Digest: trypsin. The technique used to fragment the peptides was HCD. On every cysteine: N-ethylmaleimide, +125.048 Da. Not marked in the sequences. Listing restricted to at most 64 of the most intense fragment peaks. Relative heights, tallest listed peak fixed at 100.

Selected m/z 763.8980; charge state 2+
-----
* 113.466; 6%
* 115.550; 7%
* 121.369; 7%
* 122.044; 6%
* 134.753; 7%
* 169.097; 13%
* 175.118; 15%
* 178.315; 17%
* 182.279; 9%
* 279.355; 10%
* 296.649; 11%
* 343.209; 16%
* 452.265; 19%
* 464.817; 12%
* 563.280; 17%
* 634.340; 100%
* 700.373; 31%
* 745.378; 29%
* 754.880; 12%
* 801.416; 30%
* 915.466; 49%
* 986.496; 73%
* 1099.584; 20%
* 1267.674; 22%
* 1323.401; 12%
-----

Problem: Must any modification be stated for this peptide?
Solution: Nope.

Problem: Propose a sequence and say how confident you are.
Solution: TASPALANTSAAGAPAR
Reliability: confident, 99%

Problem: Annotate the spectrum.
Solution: 634.340 = y14²⁺; 986.496 = y11; 915.466 = y10; 700.373 = y8; 801.416 = y9; 1267.674 = y14; 1099.584 = y12; 343.209 = y3; 175.118 = y1; 169.097 = internal PA; 754.880 = precursor-H2O²⁺

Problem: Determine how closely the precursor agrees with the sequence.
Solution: Calculation gives m/z 763.8997, hence an error of -2.2 ppm.

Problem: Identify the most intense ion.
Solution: m/z 634.340: y14²⁺, the last 14 residues (PALANTSAAGAPAR), charge 2+.